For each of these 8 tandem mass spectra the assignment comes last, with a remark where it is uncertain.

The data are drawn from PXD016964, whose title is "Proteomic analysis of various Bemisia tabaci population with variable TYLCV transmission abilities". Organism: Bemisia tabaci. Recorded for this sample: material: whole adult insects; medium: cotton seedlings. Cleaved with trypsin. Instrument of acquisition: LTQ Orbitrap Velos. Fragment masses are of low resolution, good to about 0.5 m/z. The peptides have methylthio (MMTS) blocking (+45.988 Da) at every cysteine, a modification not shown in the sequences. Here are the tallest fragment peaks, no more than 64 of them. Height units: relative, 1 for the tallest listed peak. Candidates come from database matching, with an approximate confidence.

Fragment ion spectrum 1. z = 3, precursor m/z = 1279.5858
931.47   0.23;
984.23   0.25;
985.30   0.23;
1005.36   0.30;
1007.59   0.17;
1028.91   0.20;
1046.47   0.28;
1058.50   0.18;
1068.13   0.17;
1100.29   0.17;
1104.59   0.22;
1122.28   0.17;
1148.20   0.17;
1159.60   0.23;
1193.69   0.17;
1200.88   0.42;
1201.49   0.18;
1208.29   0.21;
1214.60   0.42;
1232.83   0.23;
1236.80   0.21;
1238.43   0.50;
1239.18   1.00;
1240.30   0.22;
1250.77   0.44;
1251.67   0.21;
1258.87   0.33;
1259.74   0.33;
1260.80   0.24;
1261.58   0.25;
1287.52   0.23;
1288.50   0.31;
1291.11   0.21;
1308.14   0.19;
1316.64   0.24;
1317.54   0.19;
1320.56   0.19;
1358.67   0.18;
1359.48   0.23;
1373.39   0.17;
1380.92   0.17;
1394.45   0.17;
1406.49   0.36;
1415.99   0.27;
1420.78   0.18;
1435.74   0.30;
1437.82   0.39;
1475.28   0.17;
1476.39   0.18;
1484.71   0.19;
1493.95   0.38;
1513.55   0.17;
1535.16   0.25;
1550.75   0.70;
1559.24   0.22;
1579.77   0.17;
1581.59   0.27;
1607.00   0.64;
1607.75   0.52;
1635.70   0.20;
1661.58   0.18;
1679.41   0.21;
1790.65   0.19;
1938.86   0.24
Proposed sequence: no peptide assigned

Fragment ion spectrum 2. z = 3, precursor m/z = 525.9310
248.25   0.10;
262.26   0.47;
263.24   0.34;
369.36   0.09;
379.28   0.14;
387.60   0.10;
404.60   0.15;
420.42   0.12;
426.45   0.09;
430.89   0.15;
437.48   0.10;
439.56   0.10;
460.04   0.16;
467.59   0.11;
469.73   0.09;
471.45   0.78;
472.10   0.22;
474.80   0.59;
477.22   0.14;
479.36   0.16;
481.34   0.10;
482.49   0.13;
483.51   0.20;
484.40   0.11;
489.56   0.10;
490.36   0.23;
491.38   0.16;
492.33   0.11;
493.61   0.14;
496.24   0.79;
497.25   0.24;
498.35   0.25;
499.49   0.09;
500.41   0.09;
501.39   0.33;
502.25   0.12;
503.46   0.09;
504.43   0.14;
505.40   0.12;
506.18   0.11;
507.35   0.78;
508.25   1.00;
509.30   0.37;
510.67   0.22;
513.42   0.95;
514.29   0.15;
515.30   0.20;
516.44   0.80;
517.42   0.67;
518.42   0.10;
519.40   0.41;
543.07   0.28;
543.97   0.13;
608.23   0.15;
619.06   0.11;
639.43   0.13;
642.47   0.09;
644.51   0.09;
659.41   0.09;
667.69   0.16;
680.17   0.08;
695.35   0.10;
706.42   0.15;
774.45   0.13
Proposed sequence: none found

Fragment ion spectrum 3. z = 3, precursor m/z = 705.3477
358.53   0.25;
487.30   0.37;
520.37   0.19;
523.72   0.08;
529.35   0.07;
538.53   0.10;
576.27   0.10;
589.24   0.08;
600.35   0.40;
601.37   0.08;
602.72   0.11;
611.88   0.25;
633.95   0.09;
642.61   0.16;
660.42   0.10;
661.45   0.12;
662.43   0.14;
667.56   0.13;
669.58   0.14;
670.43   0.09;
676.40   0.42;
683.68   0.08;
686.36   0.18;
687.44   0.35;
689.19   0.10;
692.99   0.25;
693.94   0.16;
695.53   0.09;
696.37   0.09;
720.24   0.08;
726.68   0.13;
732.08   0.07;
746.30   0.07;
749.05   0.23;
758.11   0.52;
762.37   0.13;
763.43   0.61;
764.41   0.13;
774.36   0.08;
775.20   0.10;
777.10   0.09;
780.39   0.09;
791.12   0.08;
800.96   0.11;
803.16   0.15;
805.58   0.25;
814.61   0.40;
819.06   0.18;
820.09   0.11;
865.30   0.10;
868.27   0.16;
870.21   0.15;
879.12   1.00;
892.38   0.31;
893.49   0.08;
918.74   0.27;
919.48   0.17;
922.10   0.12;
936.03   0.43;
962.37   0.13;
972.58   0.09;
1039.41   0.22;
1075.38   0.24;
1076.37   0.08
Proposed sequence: no peptide assigned

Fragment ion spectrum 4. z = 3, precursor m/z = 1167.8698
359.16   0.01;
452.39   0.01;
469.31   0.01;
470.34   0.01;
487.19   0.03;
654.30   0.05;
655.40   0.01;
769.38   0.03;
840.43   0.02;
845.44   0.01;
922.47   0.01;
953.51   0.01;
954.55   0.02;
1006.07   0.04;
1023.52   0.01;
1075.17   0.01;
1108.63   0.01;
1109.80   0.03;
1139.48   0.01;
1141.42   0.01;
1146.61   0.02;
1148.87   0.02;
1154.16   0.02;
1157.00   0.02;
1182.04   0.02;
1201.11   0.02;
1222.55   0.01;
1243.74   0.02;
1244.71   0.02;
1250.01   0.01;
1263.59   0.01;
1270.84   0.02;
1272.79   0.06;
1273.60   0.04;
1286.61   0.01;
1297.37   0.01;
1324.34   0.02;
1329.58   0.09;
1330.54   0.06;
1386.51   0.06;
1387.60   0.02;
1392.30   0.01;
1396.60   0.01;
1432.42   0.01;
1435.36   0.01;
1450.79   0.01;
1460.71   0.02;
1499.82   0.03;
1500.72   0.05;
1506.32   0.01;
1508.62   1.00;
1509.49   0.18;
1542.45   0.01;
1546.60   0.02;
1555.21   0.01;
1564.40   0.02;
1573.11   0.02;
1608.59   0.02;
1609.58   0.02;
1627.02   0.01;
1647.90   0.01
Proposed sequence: unknown

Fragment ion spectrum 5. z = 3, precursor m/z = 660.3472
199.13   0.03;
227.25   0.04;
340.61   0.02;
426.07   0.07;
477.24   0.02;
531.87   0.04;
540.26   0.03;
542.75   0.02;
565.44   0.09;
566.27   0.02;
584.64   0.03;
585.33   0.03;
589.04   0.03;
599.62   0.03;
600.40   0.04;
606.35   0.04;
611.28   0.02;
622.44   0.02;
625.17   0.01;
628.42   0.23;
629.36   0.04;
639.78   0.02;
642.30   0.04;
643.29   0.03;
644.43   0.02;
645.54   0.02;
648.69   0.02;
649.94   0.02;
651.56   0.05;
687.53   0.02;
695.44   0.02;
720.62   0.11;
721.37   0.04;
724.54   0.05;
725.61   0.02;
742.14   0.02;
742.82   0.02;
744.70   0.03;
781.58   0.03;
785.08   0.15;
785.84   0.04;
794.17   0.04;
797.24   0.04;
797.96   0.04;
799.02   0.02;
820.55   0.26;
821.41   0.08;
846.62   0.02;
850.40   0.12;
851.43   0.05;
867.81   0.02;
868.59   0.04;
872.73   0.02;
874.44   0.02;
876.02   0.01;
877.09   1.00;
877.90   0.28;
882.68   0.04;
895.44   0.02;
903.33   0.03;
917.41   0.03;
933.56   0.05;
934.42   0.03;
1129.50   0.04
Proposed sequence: ILLSIYTLDPPSRSTDTS, probability 70%; else something else, probability 30%
Ion assignments:
- 850.40: y8
- 531.87: y10(2+)
- 720.62: y13(2+)
- 877.09: y16(2+)
- 933.56: y17(2+)
- 227.25: b2
- 540.26: b5
- 565.44: b10(2+)
- 199.13: a2
- 820.55: y15(2+) or b15-H2O(2+)
- 851.43: y8 13C

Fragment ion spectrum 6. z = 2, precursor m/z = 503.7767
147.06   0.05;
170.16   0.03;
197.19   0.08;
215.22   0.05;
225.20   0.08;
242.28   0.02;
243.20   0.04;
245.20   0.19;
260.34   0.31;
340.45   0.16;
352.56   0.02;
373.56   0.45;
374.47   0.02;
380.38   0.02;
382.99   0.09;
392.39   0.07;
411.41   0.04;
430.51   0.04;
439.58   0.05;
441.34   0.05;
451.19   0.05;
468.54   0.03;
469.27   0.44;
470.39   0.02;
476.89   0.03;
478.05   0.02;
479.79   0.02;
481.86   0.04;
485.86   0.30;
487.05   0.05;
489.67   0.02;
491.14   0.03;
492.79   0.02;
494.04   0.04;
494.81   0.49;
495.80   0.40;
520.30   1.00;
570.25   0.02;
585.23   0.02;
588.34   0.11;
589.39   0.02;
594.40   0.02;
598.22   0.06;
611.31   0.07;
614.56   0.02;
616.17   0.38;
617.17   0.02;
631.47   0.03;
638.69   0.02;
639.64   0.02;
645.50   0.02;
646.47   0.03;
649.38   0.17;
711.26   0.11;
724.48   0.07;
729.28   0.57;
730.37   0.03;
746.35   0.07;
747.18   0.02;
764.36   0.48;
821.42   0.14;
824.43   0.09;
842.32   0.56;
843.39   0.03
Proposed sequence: EIDEFLLK, probability 99%
Chemical formula: C47H75N9O15; Calculated mass: 1005.5383 Da; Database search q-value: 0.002
Ion assignments:
- 147.06: y1
- 520.30: y4
- 649.38: y5
- 764.36: y6
- 382.99: y6(2+)
- 631.47: y5-H2O
- 746.35: y6-H2O
- 225.20: b2-H2O
- 469.27: b4-H2O
- 616.17: b5-H2O
- 729.28: b6-H2O
- 842.32: b7-H2O
- 215.22: a2
- 494.81: prec-H2O(2+)
- 470.39: b4-H2O 13C
- 617.17: b5-H2O 13C
- 730.37: b6-H2O 13C
- 747.18: y6-H2O 13C
- 843.39: b7-H2O 13C

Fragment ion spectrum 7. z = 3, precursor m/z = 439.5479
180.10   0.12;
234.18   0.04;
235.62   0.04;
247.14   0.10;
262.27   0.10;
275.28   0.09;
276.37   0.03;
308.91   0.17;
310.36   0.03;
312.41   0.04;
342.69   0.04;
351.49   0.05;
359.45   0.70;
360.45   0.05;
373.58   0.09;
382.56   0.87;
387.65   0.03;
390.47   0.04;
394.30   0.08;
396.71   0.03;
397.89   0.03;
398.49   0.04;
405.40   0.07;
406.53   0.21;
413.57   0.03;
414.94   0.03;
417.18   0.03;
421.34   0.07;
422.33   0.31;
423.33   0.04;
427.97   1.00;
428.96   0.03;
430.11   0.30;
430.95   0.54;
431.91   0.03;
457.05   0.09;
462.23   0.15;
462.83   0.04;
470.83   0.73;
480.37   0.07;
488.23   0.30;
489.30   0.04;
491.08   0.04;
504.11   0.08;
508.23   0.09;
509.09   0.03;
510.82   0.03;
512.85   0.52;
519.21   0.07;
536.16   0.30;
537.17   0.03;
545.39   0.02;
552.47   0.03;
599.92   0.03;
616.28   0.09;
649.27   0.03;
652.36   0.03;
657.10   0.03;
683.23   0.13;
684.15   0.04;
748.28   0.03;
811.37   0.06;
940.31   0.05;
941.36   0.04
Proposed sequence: EYFNFKEPSR, probability 95%
Chemical formula: C61H85N15O18; Calculated mass: 1315.6197 Da; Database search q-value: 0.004
Ion assignments:
- 262.27: y2
- 359.45: y3
- 180.10: y3(2+)
- 488.23: y4
- 616.28: y5
- 308.91: y5(2+)
- 382.56: y6(2+)
- 512.85: y8(2+)
- 275.28: b2-H2O
- 422.33: b3-H2O
- 683.23: b5-H2O
- 406.53: b6-H2O(2+)
- 470.83: b7-H2O(2+)
- 373.58: y6-H2O(2+) or y6-NH3(2+)
- 360.45: y3 13C
- 423.33: b3-H2O 13C
- 489.30: y4 13C
- 684.15: b5-H2O 13C

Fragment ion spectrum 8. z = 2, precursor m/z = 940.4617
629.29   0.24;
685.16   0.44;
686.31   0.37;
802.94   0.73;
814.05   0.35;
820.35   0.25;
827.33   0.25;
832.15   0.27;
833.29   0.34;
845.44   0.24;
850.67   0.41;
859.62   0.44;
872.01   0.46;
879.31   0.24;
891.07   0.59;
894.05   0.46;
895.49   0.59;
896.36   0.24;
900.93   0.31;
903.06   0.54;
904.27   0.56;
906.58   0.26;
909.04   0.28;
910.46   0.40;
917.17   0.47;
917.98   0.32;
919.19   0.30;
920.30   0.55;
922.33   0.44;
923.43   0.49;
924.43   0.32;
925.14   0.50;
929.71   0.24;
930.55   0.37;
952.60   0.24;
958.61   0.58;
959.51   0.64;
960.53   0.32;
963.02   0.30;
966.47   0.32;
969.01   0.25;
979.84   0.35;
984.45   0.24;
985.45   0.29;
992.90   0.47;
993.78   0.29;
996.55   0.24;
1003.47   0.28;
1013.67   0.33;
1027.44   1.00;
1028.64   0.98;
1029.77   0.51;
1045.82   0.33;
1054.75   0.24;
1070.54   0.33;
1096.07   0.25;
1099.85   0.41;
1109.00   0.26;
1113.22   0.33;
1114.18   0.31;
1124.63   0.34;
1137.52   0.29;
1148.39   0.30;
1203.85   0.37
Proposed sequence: no confident match